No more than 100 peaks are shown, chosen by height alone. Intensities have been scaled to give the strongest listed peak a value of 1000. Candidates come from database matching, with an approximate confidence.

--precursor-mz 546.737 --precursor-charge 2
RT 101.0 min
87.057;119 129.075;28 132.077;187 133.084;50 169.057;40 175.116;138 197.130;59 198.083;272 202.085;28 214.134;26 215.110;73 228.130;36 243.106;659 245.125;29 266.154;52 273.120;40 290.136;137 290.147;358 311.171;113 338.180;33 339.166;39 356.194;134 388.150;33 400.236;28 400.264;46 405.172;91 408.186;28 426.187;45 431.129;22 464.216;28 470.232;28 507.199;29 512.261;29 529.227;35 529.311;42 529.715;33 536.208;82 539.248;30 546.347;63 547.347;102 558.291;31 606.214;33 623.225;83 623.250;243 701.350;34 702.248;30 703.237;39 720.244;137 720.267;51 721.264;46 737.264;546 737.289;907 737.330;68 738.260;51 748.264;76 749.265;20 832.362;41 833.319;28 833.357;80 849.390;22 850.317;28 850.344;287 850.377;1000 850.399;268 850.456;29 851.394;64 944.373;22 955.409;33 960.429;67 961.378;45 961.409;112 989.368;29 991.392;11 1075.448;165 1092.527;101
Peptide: [Carbamidomethyl]-GQINSMDDR [70%]
Observed mass: 1091.459 Da
Peak assignments: a1+ = 87.057, y1+ = 175.116, a2+ = 215.110, b2+ = 243.106, y2-NH3+ = 273.120, y2+ = 290.147, b3-H2O+ = 338.180, b3-NH3+ = 339.166, b3+ = 356.194, y3-NH3+ = 388.150, y3+ = 405.172, b4+ = 470.232, y4+ = 536.208, b5-H2O+ = 539.248, y5-NH3+ = 606.214, y5+ = 623.250, y6-NH3+ = 720.267, y6-NH3+ 13C = 721.264, y6+ = 737.289, y7-H2O+ = 832.362, y7-NH3+ = 833.357, y7+ = 850.377, y8-H2O+ = 960.429, y8-NH3+ = 961.409

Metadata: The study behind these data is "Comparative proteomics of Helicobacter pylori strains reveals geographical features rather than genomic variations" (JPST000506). Recorded for this sample: organism: Helicobacter pylori. Peptides were produced with trypsin as the protease.